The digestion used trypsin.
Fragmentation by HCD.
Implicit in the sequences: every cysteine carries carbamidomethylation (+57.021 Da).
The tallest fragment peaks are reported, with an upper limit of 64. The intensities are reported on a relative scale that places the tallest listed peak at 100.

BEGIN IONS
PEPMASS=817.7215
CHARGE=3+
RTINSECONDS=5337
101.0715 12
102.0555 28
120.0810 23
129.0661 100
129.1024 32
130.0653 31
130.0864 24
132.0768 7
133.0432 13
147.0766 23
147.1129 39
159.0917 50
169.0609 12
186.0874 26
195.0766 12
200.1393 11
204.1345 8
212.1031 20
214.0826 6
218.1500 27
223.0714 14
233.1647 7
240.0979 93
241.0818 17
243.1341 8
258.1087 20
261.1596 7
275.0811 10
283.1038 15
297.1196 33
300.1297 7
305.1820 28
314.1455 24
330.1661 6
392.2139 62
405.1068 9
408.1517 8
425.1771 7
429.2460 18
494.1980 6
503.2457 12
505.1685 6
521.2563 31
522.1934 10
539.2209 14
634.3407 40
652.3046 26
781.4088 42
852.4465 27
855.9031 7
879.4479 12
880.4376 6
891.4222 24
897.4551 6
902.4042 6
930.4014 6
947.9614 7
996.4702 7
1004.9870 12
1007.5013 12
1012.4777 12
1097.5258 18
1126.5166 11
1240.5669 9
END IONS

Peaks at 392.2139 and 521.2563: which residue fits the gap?
Delta = 129.0424; match: glutamate (E) (residue mass 129.0426).

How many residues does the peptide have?
The peptide has 21 residues.

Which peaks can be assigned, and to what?
y1 +K	147.1129
y2 +A	218.1500
y3 +S	305.1820
y4 +S	392.2139
y5 +E	521.2563
y6 +L	634.3407
y7 +F	781.4088
y8 +A	852.4465
y9 +C	1012.4777
y10 +N	1126.5166
y11 +N	1240.5669
y14(2+) +RQW	855.9031
y15(2+) +A	891.4222
y16(2+) +L	947.9614
y17(2+) +N	1004.9870
y19(2+) +GQ	1097.5258
b2 +EQ	258.1087
b8	897.4551
y1-H2O	129.1024
y1-NH3	130.0864
y2-H2O	200.1393
y5-H2O	503.2457
y17-NH3(2+)	996.4702
b2-H2O	240.0979
b2-NH3	241.0818
b3-H2O	297.1196
b4-H2O	425.1771
b5-H2O	539.2209
b6-H2O	652.3046
b8-H2O	879.4479
b9-H2O	1007.5013
a1	102.0555
int. QG	186.0874
int. FL-CO	233.1647
int. LE	243.1341
int. FL	261.1596
int. NC	275.0811
int. GQN	300.1297
int. QGQ	314.1455
int. LES	330.1661
Imm-Q	101.0715
Imm-F	120.0810
Imm-C(cam)	133.0432
Imm-W	159.0917

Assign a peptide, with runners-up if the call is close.
EQGQNLARQWNNCAFLESSAK [confident]

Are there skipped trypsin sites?
1 left uncut: after R8.

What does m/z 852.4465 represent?
The peak at m/z 852.4465 is the ion y8, which here means the last 8 residues (AFLESSAK), charge 1+.

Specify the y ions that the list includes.
y1, y2, y3, y4, y5, y6, y7, y8, y9, y10, y11, y14, y15, y16, y17 and y19.

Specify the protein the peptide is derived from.
Ras-related protein Rap-1b (Rap1b, Q99JI6), residues 129 to 149.